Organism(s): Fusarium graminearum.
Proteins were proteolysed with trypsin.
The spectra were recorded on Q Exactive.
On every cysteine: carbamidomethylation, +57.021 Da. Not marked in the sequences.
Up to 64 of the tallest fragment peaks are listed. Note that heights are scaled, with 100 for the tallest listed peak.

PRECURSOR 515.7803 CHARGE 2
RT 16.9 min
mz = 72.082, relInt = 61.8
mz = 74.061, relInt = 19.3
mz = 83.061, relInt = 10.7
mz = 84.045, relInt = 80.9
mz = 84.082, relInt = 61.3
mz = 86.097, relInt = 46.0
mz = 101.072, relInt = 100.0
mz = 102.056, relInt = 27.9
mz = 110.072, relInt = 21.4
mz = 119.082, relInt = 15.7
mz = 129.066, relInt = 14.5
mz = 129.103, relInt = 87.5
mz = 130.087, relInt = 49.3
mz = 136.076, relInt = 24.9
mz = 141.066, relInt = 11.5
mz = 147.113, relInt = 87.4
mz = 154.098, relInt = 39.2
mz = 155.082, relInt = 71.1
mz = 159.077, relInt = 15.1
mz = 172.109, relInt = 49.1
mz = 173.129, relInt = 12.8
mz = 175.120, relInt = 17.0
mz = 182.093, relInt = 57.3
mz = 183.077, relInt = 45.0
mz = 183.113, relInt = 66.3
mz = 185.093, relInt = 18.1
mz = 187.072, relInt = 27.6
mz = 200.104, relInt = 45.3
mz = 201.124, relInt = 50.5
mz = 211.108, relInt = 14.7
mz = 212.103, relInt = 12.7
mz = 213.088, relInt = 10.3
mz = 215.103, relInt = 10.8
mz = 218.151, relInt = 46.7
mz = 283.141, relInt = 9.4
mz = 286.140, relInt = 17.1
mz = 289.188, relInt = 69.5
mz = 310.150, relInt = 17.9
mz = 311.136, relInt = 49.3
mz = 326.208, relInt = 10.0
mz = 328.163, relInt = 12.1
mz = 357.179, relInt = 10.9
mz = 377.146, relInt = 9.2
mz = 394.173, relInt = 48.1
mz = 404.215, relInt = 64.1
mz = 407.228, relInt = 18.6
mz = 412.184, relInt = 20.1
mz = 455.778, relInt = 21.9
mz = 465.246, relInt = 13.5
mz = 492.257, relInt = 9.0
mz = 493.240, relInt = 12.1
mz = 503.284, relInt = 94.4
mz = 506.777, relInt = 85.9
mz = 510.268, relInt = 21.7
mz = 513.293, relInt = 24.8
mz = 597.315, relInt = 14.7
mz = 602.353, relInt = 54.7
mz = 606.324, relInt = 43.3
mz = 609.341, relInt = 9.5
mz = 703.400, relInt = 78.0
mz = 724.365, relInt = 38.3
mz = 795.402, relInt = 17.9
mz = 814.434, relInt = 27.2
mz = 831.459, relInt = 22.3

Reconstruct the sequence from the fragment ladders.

Precursor: m/z 515.7803; charge: 2+; neutral mass: 1029.546 Da.

The y series goes from the C-terminus, and its starting value is water plus a proton (19.018):
y1 147.113: +128.095 = K
y2 218.151: +71.038 = A
y3 289.188: +71.037 = A
y4 404.215: +115.027 = D
y5 503.284: +99.069 = V
y6 602.353: +99.069 = V
y7 703.400: +101.047 = T
y8 831.459: +128.059 = Q
Step from the final y ion to the whole peptide (MH+): 199.09 = tentatively A + Q, order unknown

b series, N-terminal end first, starting from the mass of a proton (1.007):
b2 200.104: +199.097 = tentatively A + Q, order unknown
b3 328.163: +128.059 = Q

Sequence with mass gaps: [gap 199.097]QTVVDAAK.

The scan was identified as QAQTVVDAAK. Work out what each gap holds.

The gap of 199.097 is QA, calculated 199.096.
Calculated mass 1029.545 Da; observed 1029.546 Da.

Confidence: confident
Ion assignments: 72.082 = imm(V), 74.061 = imm(T), 84.045 = imm(Q-NH3), 84.082 = imm(K-NH3), 101.072 = a1, 129.103 = y1-H2O, 130.087 = y1-NH3, 147.113 = y1, 159.077 = int(DA-CO), 172.109 = a2, 182.093 = b2-H2O, 183.077 = b2-NH3, 187.072 = int(DA), 200.104 = b2, 201.124 = y2-NH3, 215.103 = int(VD), 218.151 = y2, 286.140 = int(VDA), 289.188 = y3, 310.150 = b3-H2O, 311.136 = b3-NH3, 328.163 = b3, 357.179 = int(VDAA), 404.215 = y4, 407.228 = y8-H2O++, 412.184 = b4-NH3, 503.284 = y5, 506.777 = parent-H2O++, 510.268 = b5-H2O, 602.353 = y6, 609.341 = b6-H2O, 703.400 = y7, 724.365 = b7-H2O, 795.402 = b8-H2O, 814.434 = y8-NH3, 831.459 = y8